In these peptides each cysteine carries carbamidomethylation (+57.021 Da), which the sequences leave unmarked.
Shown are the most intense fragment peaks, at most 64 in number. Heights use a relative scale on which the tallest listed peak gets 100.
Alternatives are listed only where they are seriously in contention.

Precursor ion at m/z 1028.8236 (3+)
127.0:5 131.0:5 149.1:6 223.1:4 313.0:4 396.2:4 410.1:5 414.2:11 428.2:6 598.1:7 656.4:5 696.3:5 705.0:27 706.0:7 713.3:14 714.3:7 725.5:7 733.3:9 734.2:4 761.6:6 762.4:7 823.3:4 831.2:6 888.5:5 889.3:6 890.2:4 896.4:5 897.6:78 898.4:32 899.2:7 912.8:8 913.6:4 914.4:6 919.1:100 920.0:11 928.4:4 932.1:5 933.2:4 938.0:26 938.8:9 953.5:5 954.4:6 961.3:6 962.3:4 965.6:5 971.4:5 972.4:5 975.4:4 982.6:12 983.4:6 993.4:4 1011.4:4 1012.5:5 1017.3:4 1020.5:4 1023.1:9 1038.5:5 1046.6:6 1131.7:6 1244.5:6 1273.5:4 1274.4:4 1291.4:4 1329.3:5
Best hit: GDTGPP(+15.99)GPQGLQGLP(+15.99)GTGGPP(+15.99)GENGKP(+15.99)GEP(+15.99)GPK (70%)
Assigned peaks: 313.0 is b(4)-H2O, 396.2 is y(4)-H2O, 410.1 is b(5)-H2O, 414.2 is y(4), 428.2 is b(5), 598.1 is b(7), 656.4 is y(13) 2+, 696.3 is y(7)-NH3, 705.0 is y(14) 2+, 713.3 is y(7), 714.3 is y(7) isotope, 733.3 is y(15) 2+, 897.6 is y(19) 2+, 912.8 is y(29)-H2O 3+, 919.1 is y(29) 3+, 938.0 is y(30) 3+, 972.4 is b(22) 2+, 975.4 is b(11)-H2O, 982.6 is y(21) 2+, 993.4 is b(11), 1012.5 is y(10), 1023.1 is p-H2O 3+, 1046.6 is y(22) 2+, 1131.7 is y(24) 2+, 1273.5 is b(14)-H2O, 1274.4 is b(14)-H2O isotope, 1329.3 is y(28) 2+

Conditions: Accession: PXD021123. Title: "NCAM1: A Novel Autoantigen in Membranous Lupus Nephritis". The sample derives from Homo sapiens. Conditions of this sample: material: frozen kidney biopsy tissue; extract: IgG co-immunoprecipitation (protein G beads). Protein cleavage by trypsin. Mass spectrometer Orbitrap Fusion Lumos, fragmentation HCD. Fragments were measured at unit resolution, so match them within 0.5 m/z.